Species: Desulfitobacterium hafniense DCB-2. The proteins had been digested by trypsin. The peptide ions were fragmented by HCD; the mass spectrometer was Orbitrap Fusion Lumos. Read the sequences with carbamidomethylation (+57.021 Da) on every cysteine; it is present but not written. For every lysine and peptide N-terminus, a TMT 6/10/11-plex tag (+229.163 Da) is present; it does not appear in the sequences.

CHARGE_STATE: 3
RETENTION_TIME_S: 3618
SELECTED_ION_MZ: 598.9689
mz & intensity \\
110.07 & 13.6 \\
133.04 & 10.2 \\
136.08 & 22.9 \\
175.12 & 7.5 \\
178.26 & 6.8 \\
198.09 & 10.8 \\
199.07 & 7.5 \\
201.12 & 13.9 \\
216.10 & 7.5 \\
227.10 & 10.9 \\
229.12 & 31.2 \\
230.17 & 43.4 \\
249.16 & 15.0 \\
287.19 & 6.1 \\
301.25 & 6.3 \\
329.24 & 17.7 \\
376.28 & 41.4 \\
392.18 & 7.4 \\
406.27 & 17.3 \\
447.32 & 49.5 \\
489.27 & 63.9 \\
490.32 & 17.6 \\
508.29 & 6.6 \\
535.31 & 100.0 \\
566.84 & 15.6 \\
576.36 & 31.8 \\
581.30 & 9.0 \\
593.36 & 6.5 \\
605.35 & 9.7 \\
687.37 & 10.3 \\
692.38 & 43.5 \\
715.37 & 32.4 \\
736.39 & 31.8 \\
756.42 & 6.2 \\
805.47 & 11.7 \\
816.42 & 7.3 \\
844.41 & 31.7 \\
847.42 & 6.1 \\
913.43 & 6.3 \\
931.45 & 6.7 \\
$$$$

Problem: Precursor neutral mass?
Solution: 1793.885 Da = 3 × (m/z − 1.00728).

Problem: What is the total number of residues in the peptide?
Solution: It has 11 residues.

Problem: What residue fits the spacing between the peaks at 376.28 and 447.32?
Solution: The observed gap, 71.04, agrees with the residue mass of alanine (A), 71.04.

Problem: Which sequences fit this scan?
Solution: VCPQ(deam)ESQCEAK - 98%

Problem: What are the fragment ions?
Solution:
133.04  C(cam) immonium
198.09  int. SQ-H2O
216.10  int. SQ
227.10  int. PQ(deam)
230.17  whole tag
301.25  a1
329.24  b1
376.28  y1
447.32  y2
489.27  b2
576.36  y3
687.37  a4
715.37  b4
736.39  y4
816.42  a5
844.41  b5
847.42  y5-NH3
913.43  b6-H2O
931.45  b6

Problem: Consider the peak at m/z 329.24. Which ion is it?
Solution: Peak m/z 329.24 -> b1: the first residue (V), charge 1+.

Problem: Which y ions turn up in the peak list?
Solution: y1, y2, y3 and y4.

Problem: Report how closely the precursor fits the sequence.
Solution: Taking 598.9637 as the calculated m/z, the error equals +8.6 ppm.